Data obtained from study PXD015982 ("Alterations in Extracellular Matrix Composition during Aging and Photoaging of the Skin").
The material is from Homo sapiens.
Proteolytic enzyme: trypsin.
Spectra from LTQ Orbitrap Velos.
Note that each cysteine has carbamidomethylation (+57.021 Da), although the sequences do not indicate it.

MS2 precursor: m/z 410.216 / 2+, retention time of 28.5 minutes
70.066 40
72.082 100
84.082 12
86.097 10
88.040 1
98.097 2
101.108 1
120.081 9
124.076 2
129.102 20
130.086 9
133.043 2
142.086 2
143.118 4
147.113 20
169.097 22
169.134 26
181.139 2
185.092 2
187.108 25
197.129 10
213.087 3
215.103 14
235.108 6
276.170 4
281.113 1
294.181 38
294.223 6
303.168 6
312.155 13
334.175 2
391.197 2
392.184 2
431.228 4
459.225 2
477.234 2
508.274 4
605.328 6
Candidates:
  DVPTYPK - low
Peaks accounted for: 70.066 is imm P, 72.082 is imm V, 84.082 is imm K-NH3, 88.040 is a1, 101.108 is imm K, 129.102 is y1-H2O, 130.086 is y1-NH3, 147.113 is y1, 169.134 is int. VP-CO, 187.108 is a2, 197.129 is int. VP, 215.103 is b2, 303.168 is y5^2+, 312.155 is b3, 459.225 is int. PTYP, 508.274 is y4, 605.328 is y5